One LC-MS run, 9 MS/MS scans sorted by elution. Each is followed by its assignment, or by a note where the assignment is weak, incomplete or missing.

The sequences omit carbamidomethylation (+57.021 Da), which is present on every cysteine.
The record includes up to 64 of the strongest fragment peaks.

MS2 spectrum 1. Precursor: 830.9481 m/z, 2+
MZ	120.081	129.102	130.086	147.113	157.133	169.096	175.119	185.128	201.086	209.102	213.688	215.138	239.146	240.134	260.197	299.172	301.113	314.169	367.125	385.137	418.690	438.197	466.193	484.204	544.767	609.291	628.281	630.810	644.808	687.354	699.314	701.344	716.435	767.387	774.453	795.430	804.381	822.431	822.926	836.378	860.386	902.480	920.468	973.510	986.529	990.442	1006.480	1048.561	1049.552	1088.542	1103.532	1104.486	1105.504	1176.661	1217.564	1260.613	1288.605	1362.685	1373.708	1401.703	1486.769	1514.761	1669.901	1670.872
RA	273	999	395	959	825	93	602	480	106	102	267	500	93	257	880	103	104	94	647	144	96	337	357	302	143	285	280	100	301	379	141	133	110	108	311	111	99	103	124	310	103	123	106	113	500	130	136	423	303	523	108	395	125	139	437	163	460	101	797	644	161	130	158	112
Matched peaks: none
Best hit: no confident match

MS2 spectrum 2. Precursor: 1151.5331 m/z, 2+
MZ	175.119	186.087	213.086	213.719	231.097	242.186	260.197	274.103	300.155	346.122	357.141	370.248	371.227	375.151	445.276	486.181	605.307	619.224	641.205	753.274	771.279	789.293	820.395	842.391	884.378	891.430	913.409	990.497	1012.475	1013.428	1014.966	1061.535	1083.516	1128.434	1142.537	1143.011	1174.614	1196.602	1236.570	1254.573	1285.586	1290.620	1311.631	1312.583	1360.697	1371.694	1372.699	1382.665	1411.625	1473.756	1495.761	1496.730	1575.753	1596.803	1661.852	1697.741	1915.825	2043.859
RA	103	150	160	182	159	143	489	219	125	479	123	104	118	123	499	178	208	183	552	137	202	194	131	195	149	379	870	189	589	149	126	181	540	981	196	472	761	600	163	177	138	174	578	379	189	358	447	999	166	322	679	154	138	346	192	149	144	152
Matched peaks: y2 at 260.20, y4 at 445.28, y5 at 605.31, y7 at 820.40, y8 at 891.43, y9 at 990.50, y10 at 1061.54, y11 at 1174.61, y12 at 1311.63, y13 at 1382.67, y14 at 1495.76, y15 at 1596.80, y19^2 at 1014.97, b3 at 274.10, b4 at 375.15, b6 at 619.22, b11 at 1128.43, b14 at 1411.63, b17 at 1697.74, y2-H2O at 242.19, y3-NH3 at 371.23, b4-H2O at 357.14, b5-H2O at 486.18, b8-H2O at 789.29, precursor-H2O^2 at 1142.54, precursor-NH3^2 at 1143.01, internal GQ at 186.09, internal ET-H2O at 213.09, internal ET at 231.10, internal TED at 346.12
Best hit: SGETEDSTIADLAVATNCGQIK with a sodium ion in place of a proton (+21.982 Da) (unlocalised) 90%

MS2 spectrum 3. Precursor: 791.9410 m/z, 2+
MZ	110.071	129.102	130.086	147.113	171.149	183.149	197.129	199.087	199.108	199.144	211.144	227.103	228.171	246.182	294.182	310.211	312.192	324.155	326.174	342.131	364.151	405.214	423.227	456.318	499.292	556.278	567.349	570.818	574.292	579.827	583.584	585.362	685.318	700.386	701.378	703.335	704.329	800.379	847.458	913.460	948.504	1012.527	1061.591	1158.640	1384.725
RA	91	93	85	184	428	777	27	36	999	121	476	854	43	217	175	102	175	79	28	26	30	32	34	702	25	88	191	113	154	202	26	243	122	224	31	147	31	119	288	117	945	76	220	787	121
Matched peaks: none
Best hit: no confident match

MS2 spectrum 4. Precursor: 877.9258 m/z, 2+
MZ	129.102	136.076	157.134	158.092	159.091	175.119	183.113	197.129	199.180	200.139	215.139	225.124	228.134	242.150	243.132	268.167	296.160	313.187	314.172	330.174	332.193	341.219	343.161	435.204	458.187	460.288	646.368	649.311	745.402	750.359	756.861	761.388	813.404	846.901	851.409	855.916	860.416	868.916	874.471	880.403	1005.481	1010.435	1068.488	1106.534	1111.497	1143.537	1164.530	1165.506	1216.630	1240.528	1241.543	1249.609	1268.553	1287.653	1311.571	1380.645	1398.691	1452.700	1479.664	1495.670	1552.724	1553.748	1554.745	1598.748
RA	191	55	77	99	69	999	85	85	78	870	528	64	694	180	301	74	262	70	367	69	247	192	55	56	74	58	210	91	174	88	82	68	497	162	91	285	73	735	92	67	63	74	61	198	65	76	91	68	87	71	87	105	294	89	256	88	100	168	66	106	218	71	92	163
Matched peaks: y1 at 175.12, y7 at 745.40, y9 at 1005.48, y10 at 1106.53, y14^2 at 756.86, y15^2 at 813.40, b2 at 243.13, b3 at 314.17, b6 at 649.31, b7 at 750.36, b9 at 1010.44, b11 at 1164.53, b14 at 1479.66, y1-NH3 at 158.09, y3-NH3 at 330.17, y11-NH3 at 1240.53, y12-NH3 at 1311.57, y14-NH3 at 1495.67, b2-H2O at 225.12, b3-H2O at 296.16, a2 at 215.14, precursor-H2O^2 at 868.92, internal PGL at 268.17
Best hit: EIAIAETEMPGLMATR + a sodium ion in place of a proton (+21.982 Da) (site open) 90%

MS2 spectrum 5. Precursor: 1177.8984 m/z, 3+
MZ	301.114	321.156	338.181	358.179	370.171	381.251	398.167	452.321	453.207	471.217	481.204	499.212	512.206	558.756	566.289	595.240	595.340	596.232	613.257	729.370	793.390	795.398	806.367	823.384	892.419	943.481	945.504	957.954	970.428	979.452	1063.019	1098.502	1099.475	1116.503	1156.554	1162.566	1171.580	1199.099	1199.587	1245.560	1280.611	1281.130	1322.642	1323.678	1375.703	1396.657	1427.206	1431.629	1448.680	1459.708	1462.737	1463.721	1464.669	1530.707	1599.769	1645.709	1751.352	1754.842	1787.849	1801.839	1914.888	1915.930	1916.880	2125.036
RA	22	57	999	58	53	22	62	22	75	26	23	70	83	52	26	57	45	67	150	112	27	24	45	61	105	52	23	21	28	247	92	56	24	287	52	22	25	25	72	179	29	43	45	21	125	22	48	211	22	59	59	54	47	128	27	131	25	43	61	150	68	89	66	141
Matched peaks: y2 at 338.18, y3 at 453.21, y4 at 566.29, y6 at 892.42, y7 at 979.45, y8 at 1116.50, y8^2 at 558.76, y9 at 1245.56, y10 at 1431.63, y11 at 1530.71, y12 at 1645.71, y14 at 1801.84, y15 at 1914.89, y15^2 at 957.95, y17 at 2125.04, y17^2 at 1063.02, y20^2 at 1199.10, y21^2 at 1280.61, b4 at 370.17, b5 at 499.21, b6 at 613.26, b8 at 823.38, b9 at 970.43, y2-NH3 at 321.16, y8-H2O at 1098.50, y8-NH3 at 1099.48, b5-H2O at 481.20, b6-H2O at 595.24, b6-NH3 at 596.23, b8-NH3 at 806.37, a5 at 471.22, a8 at 795.40, internal NGE at 301.11, internal PLM[Oxidation] at 358.18, internal PILG at 381.25, internal PNGE at 398.17, internal KPIL at 452.32, internal PNGEN at 512.21, internal PILGVD at 595.34
Best hit: TPNGENPLM[Oxidation]YGSKPILGVDVWEHSYYIDYR as its M+2 isotope 98%
Residues whose order the peaks leave open: T1-G4, P7-L8, G11-K13, P14-I15, G17-V18, Y29-R30

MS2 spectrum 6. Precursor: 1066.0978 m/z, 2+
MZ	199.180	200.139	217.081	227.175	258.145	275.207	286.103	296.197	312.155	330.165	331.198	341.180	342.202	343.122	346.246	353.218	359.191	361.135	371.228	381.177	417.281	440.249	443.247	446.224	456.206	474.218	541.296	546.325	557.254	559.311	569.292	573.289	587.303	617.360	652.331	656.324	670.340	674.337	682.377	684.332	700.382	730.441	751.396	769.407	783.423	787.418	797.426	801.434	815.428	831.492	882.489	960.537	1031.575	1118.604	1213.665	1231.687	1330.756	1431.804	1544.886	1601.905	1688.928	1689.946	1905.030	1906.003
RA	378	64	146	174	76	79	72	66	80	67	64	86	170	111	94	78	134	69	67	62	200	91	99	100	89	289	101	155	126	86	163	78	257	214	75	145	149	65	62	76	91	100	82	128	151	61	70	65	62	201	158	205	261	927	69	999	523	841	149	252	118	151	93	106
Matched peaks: none
Best hit: no confident match

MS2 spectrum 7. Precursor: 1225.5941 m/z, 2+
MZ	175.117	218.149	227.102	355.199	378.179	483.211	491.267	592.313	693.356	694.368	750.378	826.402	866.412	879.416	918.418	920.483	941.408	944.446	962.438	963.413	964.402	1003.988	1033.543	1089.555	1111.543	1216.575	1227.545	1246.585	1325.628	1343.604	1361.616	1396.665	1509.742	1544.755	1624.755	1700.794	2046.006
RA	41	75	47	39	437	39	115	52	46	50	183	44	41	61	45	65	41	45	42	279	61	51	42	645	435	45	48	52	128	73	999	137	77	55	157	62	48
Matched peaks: y2 at 218.15, y3 at 378.18, y4 at 491.27, y5 at 592.31, y6 at 693.36, y7 at 750.38, y8 at 879.42, y10 at 1089.56, y12 at 1325.63, y13 at 1396.67, y14 at 1509.74, y15 at 1624.76, y19^2 at 1003.99, b9 at 826.40, b10 at 941.41, b14 at 1361.62, b17 at 1700.79, b6-H2O at 483.21, b14-H2O at 1343.60, precursor-H2O^2 at 1216.58, internal PE at 227.10
Best hit: VGTGEGPEVDIAVDPLEGTTICAK plus a sodium ion in place of a proton (+21.982 Da), site not determined 90%

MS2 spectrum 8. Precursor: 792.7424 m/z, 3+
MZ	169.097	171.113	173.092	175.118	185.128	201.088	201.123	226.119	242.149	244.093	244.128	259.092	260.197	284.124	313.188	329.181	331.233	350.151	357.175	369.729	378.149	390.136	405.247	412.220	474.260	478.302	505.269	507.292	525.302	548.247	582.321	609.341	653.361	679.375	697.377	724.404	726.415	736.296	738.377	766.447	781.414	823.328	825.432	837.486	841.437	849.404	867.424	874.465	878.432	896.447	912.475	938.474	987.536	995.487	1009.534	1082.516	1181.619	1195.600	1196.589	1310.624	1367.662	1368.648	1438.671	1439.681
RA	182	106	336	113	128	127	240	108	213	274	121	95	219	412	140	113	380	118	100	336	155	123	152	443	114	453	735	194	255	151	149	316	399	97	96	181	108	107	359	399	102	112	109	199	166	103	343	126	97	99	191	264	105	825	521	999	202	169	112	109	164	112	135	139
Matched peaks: none
Best hit: none found

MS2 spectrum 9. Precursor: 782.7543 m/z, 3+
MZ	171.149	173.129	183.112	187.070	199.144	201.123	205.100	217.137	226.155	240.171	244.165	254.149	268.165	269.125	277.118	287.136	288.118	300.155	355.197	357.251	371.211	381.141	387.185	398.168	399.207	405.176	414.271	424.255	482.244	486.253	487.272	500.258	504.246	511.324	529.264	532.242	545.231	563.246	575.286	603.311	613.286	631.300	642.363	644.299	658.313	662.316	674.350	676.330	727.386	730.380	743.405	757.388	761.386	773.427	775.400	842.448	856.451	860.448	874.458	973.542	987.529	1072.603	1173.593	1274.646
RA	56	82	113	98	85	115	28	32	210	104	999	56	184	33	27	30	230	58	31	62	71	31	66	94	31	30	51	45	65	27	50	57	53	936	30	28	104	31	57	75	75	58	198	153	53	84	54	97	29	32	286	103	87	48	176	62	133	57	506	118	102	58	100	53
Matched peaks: y2 at 244.17, y3 at 357.25, y4 at 414.27, y5 at 511.32, y6 at 642.36, y7 at 743.41, y8 at 874.46, y9 at 987.53, y11 at 1173.59, y12 at 1274.65, b8 at 773.43, y2-H2O at 226.16, y8-H2O at 856.45, internal VV-CO at 171.15, internal VT-CO at 173.13, internal VT-H2O at 183.11, internal GE at 187.07, internal VV at 199.14, internal VT at 201.12, internal PGL at 268.17, internal EF at 277.12, internal TGE at 288.12, internal GEI at 300.16, internal VTGE at 387.19, internal MPGL at 399.21, internal GAEF at 405.18
Best hit: LAAGAEFIVVVTGEIMTMPGLPK as its M+2 isotope 90%
Residues whose order the peaks leave open: L1-I8, G13-E14, P22-K23

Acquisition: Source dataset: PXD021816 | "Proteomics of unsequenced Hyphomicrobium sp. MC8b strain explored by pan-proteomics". In terms of species, the sample is from Hyphomicrobium sp. MC8b. Cell pellets lysed in LDS buffer with bead beating; short SDS-PAGE, single gel band in-gel trypsin digestion; nanoLC C18 90-min gradient on Q Exactive HF, Top20 data-dependent HCD, label-free quantification. The digestion used trypsin. Recorded on Q Exactive HF.